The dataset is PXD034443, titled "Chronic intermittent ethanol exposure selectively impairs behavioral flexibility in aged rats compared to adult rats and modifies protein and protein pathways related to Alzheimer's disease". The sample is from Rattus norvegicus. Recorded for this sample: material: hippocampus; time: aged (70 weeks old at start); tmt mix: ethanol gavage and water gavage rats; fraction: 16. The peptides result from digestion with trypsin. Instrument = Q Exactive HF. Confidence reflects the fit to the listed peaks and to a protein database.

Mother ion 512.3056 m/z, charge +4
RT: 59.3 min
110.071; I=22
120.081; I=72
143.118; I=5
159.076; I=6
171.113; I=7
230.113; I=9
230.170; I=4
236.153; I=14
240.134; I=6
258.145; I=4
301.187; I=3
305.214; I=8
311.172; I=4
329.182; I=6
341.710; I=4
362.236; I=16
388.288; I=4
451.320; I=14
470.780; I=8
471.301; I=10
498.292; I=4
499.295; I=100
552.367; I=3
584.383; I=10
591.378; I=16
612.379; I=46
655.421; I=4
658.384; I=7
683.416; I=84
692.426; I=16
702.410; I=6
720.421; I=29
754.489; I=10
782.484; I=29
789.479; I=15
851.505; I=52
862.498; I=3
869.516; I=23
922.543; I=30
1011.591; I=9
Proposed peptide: none found